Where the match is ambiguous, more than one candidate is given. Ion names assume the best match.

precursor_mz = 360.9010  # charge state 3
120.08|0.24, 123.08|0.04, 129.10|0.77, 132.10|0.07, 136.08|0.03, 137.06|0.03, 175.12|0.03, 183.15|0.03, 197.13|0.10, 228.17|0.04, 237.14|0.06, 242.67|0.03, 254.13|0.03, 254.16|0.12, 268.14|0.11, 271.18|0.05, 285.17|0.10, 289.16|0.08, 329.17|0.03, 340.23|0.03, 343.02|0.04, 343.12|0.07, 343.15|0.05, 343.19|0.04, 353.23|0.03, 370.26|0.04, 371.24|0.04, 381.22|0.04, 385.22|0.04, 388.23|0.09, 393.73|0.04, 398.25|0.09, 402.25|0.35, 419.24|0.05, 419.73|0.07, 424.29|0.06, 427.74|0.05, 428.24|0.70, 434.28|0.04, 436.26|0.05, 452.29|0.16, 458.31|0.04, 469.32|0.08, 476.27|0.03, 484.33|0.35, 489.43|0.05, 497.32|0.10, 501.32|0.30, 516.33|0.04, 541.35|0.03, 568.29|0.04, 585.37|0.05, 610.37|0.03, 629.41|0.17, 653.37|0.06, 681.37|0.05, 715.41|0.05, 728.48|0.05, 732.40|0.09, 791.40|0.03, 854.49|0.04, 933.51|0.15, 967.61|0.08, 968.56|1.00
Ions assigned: y1 +L at 132.10, y3 +NR at 402.25, y4 +V at 501.32, y5 +K at 629.41, y6 +V at 728.48, b4 at 452.29, b6²⁺ +KV at 340.23, y2-NH3 at 271.18, y3-NH3 at 385.22, b4-H2O at 434.28, a2 at 197.13, a4 at 424.29
Likeliest peptide: (-17.03)-QLKVKVNRL, probability 99%
Source protein: p53 and DNA damage-regulated protein 1 (PDRG1, Q9NUG6); Precursor neutral mass: 1079.681 Da; Residues whose order the peaks leave open: Q1-K3, N7-R8

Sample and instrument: Organism(s): Homo sapiens. Proteogenomic study of the MHC class I immunopeptidome of primary non-small cell lung cancer tumors, using sample-specific RNA-seq databases to identify MHC I-associated peptides and classify them as mutated or unmutated tumor antigens. All runs are tumor samples from individual patients, some injected twice, with no treatment or control groups. Sample details: material: lung tumor tissue; clinical group: non-small cell lung carcinoma; extract: MHC class I immunoprecipitation (W6/32), eluted peptides. Sample preparation did not include digestion with a protease. Acquisition instrument: orbitrap.